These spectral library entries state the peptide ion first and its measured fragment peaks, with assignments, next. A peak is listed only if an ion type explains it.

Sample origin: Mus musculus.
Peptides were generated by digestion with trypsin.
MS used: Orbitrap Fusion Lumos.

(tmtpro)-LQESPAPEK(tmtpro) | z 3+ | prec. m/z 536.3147
141.102=0.10 (internal PA-CO)
157.097=0.02 (internal SP-CO)
169.097=0.06 (internal PA)
185.092=0.03 (internal SP)
199.107=0.13 (internal PE-CO)
227.102=0.06 (internal PE)
256.129=0.02 (internal SPA)
305.214=0.21 (intact tag)
390.303=0.14 (a1+)
418.298=0.68 (b1+)
451.319=0.58 (y1+)
518.362=0.05 (a2+)
546.356=0.53 (b2+)
562.352=0.07 (y2-H2O+)
580.362=0.46 (y2+)
647.404=0.11 (a3+)
659.404=0.04 (y3-H2O+)
675.399=0.53 (b3+)
677.414=1.00 (y3+)
734.435=0.10 (a4+)
744.420=0.36 (b4-H2O+)
748.451=0.07 (y4+)
762.430=0.41 (b4+)
845.502=0.04 (y5+)
859.483=0.02 (b5+)
902.525=0.05 (a6+)
930.519=0.06 (b6+)
Match confidence: almost certain

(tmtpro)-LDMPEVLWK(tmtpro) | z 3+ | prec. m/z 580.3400
159.091=0.25 (W immonium)
199.107=0.06 (internal PE-CO)
227.102=0.21 (internal PE)
305.214=0.17 (intact tag)
319.203=0.03 (y2++)
326.171=0.03 (internal PEV)
390.303=0.04 (a1+)
418.298=0.15 (b1+)
451.319=0.94 (y1+)
533.324=0.63 (b2+)
620.371=0.20 (y2-NH3+)
636.369=0.06 (a3+)
637.398=0.71 (y2+)
664.364=1.00 (b3+)
750.481=0.16 (y3+)
761.417=0.04 (b4+)
849.550=0.02 (y4+)
862.464=0.14 (a5+)
890.459=1.00 (b5+)
961.529=0.08 (a6+)
989.526=0.24 (b6+)
1102.610=0.04 (b7+)
Match confidence: almost certain